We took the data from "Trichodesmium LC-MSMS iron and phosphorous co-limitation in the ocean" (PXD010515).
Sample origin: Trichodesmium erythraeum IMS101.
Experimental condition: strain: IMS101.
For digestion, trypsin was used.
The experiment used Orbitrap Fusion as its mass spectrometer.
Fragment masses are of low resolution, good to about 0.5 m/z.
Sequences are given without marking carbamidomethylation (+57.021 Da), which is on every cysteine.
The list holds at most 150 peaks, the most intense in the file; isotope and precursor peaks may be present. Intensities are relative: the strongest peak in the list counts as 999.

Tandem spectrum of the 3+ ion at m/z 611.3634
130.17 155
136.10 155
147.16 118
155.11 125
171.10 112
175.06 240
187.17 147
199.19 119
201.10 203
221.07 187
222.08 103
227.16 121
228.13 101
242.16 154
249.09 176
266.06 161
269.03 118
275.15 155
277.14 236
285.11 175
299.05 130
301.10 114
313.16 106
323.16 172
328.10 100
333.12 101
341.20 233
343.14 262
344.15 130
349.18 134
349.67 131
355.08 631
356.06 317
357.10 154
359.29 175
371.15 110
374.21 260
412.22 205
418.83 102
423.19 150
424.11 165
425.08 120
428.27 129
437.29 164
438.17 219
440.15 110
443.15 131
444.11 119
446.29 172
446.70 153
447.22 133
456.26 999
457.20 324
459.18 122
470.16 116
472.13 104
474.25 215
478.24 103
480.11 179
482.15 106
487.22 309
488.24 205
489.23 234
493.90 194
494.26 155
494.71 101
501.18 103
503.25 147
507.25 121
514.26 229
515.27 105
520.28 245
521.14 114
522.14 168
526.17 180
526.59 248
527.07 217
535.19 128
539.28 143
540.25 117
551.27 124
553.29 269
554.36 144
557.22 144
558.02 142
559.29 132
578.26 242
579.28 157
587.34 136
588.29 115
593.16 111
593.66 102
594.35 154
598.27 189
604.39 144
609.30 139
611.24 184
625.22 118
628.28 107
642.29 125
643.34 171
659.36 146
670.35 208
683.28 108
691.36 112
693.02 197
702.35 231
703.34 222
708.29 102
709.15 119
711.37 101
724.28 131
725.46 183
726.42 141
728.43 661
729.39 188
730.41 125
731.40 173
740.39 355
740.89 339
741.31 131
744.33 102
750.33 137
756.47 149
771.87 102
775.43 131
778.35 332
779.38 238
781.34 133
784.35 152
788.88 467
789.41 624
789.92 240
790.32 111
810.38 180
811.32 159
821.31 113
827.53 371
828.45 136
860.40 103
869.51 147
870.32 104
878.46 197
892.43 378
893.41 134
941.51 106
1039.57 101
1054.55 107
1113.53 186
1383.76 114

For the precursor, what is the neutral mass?
Neutral mass = 3 × (m/z − 1.00728) = 1831.068 Da.

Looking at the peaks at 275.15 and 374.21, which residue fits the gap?
Difference 99.06, in line with valine (V) (residue mass 99.07).

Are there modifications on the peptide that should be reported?
No modification to report.

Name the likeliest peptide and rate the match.
RGELPPQNLVIQLVAGK - almost certain

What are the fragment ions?
456.26 b4 | 728.43 y7 | 892.43 b8 | 827.53 y8 | 778.35 b7 | 457.20 b4 13C | 487.22 y5 | 553.29 b5 | 343.14 b3 | 374.21 y4 | 277.14 b5^2+ | 729.39 y7 13C | 275.15 y3 | 446.70 b8^2+ | 503.25 b9^2+ | 609.30 b11^2+ | 828.45 y8 13C | 893.41 b8 13C | 147.16 y1 | 1054.55 y10 | 711.37 y7-NH3